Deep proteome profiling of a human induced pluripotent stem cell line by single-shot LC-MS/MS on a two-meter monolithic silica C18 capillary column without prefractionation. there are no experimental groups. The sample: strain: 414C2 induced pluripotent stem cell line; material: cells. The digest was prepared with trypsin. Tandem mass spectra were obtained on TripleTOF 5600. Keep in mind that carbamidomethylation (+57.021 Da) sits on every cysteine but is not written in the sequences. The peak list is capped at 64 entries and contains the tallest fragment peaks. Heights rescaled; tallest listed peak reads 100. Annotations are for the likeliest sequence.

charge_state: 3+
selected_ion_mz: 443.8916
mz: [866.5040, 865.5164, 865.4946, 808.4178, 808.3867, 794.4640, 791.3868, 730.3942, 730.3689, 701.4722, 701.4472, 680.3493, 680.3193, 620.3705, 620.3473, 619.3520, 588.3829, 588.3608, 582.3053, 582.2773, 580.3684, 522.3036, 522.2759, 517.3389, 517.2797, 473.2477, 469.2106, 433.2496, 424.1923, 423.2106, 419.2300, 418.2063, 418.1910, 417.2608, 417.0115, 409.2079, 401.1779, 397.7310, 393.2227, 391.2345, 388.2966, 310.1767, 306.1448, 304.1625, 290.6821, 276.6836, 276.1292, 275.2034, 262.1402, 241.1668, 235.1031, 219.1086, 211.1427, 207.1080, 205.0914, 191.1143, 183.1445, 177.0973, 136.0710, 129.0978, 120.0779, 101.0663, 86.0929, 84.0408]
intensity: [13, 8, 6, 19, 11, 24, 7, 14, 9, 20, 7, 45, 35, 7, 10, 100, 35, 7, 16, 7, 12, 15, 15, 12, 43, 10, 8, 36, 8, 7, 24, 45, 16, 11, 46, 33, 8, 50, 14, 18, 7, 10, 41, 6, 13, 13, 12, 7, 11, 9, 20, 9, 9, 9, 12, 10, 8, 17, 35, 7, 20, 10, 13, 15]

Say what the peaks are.
418.21: y3, 680.35: y5, 517.28: y4, 120.08: F immonium, 522.28: b5, 276.13: b3, 808.39: y6, 401.18: y3-NH3, 423.21: b4, 791.39: y6-NH3, 304.16: y2

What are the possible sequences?
GFAFVQYVNER
Confidence in the match: 0.99
Lower-ranked matches: none close